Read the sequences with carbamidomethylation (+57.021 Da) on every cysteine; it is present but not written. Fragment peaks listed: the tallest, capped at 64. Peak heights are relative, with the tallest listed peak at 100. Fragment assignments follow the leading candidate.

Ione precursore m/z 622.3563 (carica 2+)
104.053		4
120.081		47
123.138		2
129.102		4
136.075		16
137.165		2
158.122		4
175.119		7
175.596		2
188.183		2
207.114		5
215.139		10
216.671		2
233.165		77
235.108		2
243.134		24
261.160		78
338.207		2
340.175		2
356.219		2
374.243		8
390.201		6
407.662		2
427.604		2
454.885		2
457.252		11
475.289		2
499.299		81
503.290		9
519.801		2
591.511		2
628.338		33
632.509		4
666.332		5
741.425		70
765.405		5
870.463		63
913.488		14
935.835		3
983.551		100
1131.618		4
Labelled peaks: {"175.119": "y1+ +R", "499.299": "y4+ +PQV", "628.338": "y5+ +E", "741.425": "y6+ +L", "870.463": "y7+ +E", "983.551": "y8+ +L", "261.160": "b2+ +LF", "374.243": "b3+ +L", "503.290": "b4+ +E", "233.165": "a2+", "475.289": "a4+", "215.139": "internal LE-CO", "243.134": "internal LE", "338.207": "internal LEL-H2O", "356.219": "internal LEL", "390.201": "internal FLE", "120.081": "imm F"}
Rank 1: LFLELEPQVR
How sure: confident, 99%
Modified residues: none; Calculated monoisotopic mass: 1242.6972 Da; Intensity explained: 86%; Cleavages seen: 6 of 9; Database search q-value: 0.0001; Protein: COP9 signalosome complex subunit 1 (GPS1, Q13098); Location: 318-327; Measured neutral mass: 1242.698 Da

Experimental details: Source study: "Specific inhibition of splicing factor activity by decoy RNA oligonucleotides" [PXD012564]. The sample was taken from Homo sapiens. Recorded for this sample: strain: HEK293; material: nuclear extract; extract: biotinylated RNA oligonucleotide pull-down. For digestion, trypsin was used. Mass spectrometer used: Q Exactive. Fragments with a clear isotope pattern were recalculated as singly charged ions.